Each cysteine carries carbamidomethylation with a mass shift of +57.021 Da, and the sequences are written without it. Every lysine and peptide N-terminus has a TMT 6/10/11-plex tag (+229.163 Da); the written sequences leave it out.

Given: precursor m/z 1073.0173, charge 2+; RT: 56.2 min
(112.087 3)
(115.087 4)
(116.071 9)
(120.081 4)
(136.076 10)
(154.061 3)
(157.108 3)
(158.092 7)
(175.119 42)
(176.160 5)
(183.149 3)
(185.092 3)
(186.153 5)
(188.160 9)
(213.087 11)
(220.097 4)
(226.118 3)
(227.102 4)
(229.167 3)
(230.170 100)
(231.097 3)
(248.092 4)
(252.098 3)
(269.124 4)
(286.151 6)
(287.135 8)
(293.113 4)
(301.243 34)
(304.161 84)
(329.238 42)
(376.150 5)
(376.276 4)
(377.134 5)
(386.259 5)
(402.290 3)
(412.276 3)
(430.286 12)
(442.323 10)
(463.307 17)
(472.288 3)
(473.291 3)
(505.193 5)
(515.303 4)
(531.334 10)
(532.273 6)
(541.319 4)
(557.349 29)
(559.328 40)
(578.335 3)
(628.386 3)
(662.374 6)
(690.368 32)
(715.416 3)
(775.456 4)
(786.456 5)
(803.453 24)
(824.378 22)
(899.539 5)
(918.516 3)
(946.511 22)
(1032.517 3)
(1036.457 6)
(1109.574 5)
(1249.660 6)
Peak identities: intact tag at 230.170; y2+ at 304.161; y1+ at 175.119; b1+ at 329.238; b3+ at 559.328; a1+ at 301.243; b4+ at 690.368; b5+ at 803.453; b6+ at 946.511; y6+ at 824.378; b2+ at 430.286; int. PD at 213.087; a3+ at 531.334; imm. Y at 136.076; y2-NH3+ at 287.135; y1-NH3+ at 158.092; y8+ at 1036.457; y4+ at 532.273; y2-H2O+ at 286.151; a4+ at 662.374; b7+ at 1109.574; int. YPD at 376.150; int. PDYE at 505.193; int. YE at 293.113; a5+ at 775.456; b3-H2O+ at 541.319; imm. R-NH3 at 112.087; b2-H2O+ at 412.276; y1-H2O+ at 157.108; a6+ at 918.516; int. PD-CO at 185.092; a2+ at 402.290; int. TE at 231.097
Candidates, best first:
#1 VTEMLE[Methyl]YPDYELDER | 0.90
Modifications: methylation on E6
Calculated mass: 2144.0186 Da
Precursor mass error: +0.7 ppm
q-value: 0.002
Protein match: Titin (Ttn, A2ASS6)
Stretches of unproven order: P8-D9, Y10-E11, L12-D13

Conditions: Taxon: Mus musculus. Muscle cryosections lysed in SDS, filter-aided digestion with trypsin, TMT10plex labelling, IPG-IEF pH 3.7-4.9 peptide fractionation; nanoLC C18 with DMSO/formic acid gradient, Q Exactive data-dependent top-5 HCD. The digesting enzyme was trypsin. Note that the data were acquired on Q Exactive with HCD fragmentation.